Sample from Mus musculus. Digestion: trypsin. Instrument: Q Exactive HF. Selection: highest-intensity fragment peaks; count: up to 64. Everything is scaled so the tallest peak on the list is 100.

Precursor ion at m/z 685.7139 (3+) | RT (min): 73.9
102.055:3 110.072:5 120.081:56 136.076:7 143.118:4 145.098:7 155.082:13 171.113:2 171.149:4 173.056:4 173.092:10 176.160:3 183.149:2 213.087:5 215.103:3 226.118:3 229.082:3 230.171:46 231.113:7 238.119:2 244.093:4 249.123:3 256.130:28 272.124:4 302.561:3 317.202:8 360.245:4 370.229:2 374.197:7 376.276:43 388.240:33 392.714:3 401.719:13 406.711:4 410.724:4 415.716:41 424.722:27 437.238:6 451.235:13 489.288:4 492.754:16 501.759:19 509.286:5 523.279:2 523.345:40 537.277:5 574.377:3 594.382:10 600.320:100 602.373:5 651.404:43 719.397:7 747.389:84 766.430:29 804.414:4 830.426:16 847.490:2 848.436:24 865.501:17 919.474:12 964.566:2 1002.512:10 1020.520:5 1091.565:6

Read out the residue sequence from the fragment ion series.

In neutral form, the 3+ precursor at m/z 685.7139 has a mass of 2054.120 Da.

y series (read from the C-terminus; start 19.018, water plus a proton):
y1 376.276: +357.258 = K(+229.16)
y2 523.345: +147.069 = F
y3 594.382: +71.037 = A
y4 651.404: +57.022 = G
y5 766.430: +115.026 = D
y6 865.501: +99.071 = V
y7 964.566: +99.065 = V
The last y ion falls 1090.56 short of MH+, which corresponds to a stretch that the mass alone does not identify

b ions in order from the N-terminus, measured from a proton (1.007):
b1 317.202: +316.195 = S with the terminal +229.16
b2 388.240: +71.038 = A
b4 600.320: +212.080 = a gap that may be D + P (this step gives no order)
b5 747.389: +147.069 = F
b6 848.436: +101.047 = T
b7 919.474: +71.038 = A
b8 1020.520: +101.046 = T
b9 1091.565: +71.045 = A

The steps fix [TMT6plex]-SA<212.080>FTATAVVDGAFK[TMT6plex], where a mass stands for residues that they leave open.

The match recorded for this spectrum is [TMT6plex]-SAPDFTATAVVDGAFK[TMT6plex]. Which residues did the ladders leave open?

212.080 Da is PD, whose residues add up to 212.080.
Its calculated mass is 2054.109 Da, and the precursor gives 2054.120.

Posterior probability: 0.99
Ions assigned:
| m/z | ion |
|---|---|
| 120.081 | immonium F |
| 143.118 | AV-28 internal |
| 145.098 | TA-28 internal |
| 155.082 | TA-18 internal |
| 171.113 | AV internal |
| 173.056 | DG internal |
| 173.092 | TA internal |
| 213.087 | PD internal |
| 215.103 | VD internal |
| 230.171 | cleaved tag |
| 231.113 | FT-18 internal |
| 244.093 | DGA internal |
| 249.123 | FT internal |
| 272.124 | VDG internal |
| 317.202 | b1 |
| 360.245 | a2 |
| 370.229 | b2-18 |
| 376.276 | y1 |
| 388.240 | b2 |
| 523.345 | y2 |
| 594.382 | y3 |
| 600.320 | b4 |
| 651.404 | y4 |
| 719.397 | y12-18^2 |
| 747.389 | b5 |
| 766.430 | y5 |
| 830.426 | b6-18 |
| 847.490 | y6-18 |
| 848.436 | b6 |
| 865.501 | y6 |
| 919.474 | b7 |
| 964.566 | y7 |
| 1002.512 | b8-18 |
| 1020.520 | b8 |
| 1091.565 | b9 |